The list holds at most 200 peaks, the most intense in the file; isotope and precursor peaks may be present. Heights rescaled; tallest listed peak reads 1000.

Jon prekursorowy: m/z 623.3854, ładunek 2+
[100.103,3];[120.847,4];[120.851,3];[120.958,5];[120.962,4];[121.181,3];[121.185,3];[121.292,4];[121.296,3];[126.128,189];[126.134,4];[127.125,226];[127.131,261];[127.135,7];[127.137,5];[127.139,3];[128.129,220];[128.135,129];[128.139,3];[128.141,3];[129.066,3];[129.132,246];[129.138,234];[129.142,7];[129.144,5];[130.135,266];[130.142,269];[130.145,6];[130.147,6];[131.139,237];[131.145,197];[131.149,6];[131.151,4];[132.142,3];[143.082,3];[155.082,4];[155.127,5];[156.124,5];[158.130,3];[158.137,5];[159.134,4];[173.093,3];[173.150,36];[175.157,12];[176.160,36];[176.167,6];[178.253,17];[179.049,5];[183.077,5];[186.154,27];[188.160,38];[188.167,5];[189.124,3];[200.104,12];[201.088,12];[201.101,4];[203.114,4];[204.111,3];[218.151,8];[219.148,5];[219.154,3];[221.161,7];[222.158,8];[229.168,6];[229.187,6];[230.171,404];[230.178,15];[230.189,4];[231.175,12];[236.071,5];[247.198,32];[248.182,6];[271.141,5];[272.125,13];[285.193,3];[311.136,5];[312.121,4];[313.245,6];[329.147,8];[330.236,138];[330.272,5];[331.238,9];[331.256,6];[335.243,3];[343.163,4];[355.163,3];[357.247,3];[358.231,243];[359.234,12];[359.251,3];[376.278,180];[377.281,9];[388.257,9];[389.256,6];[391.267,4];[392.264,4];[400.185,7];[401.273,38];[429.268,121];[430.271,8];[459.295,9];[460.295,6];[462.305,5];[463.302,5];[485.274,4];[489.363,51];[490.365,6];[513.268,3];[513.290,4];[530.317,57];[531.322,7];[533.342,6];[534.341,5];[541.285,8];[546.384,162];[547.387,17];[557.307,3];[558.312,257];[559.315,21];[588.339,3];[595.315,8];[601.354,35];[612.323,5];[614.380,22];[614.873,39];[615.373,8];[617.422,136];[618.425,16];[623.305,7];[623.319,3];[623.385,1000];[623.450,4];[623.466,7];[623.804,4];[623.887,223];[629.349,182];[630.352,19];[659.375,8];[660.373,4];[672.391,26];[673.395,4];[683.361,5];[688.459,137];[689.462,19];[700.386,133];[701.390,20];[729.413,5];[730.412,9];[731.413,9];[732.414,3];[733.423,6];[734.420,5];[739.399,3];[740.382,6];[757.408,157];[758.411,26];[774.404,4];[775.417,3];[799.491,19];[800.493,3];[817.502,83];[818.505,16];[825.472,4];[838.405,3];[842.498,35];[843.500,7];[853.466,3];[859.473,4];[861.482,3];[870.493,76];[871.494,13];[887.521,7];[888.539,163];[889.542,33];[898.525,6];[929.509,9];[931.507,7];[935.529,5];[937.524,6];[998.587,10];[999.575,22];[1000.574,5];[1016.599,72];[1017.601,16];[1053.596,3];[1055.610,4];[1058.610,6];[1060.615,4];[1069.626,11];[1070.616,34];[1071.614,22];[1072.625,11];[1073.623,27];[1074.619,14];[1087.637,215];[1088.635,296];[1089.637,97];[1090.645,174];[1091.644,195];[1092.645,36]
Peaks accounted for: 376.278 y1 +K(+229.16), 489.363 y2 +L, 546.384 y3 +G, 617.422 y4 +A, 688.459 y5 +A, 817.502 y6 +E, 888.539 y7 +A, 358.231 b1 +(+229.16)-Q, 429.268 b2 +A, 558.312 b3 +E, 629.349 b4 +A, 700.386 b5 +A, 757.408 b6 +G, 870.493 b7 +L, 359.251 y1-NH3, 799.491 y6-H2O, 541.285 b3-NH3, 612.323 b4-NH3, 683.361 b5-NH3, 739.399 b6-H2O, 740.382 b6-NH3, 853.466 b7-NH3, 330.236 a1, 401.273 a2, 530.317 a3, 601.354 a4, 672.391 a5, 729.413 a6, 842.498 a7, 614.380 precursor-H2O++, 614.873 precursor-NH3++, 623.385 precursor++, 129.066 int AG, 143.082 int AA, 173.093 int AE-CO, 183.077 int AE-H2O, 200.104 int AAG, 201.088 int AE, 272.125 int AEA, 329.147 int EAAG, 343.163 int AEAA, 230.171 intact tag, 126.128 tag reporter, 126.134 tag reporter, 127.125 tag reporter, 127.131 tag reporter, 127.135 tag reporter, 127.137 tag reporter, 127.139 tag reporter, 128.129 tag reporter, 128.135 tag reporter, 128.139 tag reporter, 128.141 tag reporter, 129.132 tag reporter, 129.138 tag reporter, 129.142 tag reporter, 129.144 tag reporter, 130.135 tag reporter, 130.142 tag reporter, 130.145 tag reporter, 130.147 tag reporter, 131.139 tag reporter, 131.145 tag reporter, 131.149 tag reporter, 131.151 tag reporter, 231.175 intact tag M+1, 331.238 a1 M+1, 359.234 b1 M+1, 377.281 y1 M+1, 430.271 b2 M+1, 490.365 y2 M+1, 531.322 a3 M+1, 547.387 y3 M+1, 559.315 b3 M+1, 615.373 precursor-NH3++ M+1, 618.425 y4 M+1, 630.352 b4 M+1, 673.395 a5 M+1, 689.462 y5 M+1, 701.390 b5 M+1, 758.411 b6 M+1, 800.493 y6-H2O M+1, 818.505 y6 M+1, 843.500 a7 M+1, 871.494 b7 M+1, 889.542 y7 M+1
Assignment: (+229.16)-QAEAAGLK(+229.16)
Assignment confidence: 99%
Mods: a TMT 6/10/11-plex tag on the N-terminus and a TMT 6/10/11-plex tag on K8
Molecular formula: C49[13C]8H98N12[15N]2O16
Calculated mass: 1244.7494 Da
Matched intensity: 76%
Bond coverage: 7 of 7
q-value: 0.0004
Protein match: Ketol-acid reductoisomerase (NADP(+)) (ilvC, B8FU98)
Protein positions: 56-63
Species: Desulfitobacterium hafniense
Residues the ladder does not order: none

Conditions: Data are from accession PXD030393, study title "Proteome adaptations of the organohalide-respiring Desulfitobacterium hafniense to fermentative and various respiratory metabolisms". The sample material stems from Desulfitobacterium hafniense DCB-2. Recorded for this sample: strain: DCB-2; material: cells; extract: OFF-Gel peptide fraction; fraction: 06. Digestion enzyme: trypsin. MS2 spectra: HCD, acquired on Orbitrap Fusion Lumos.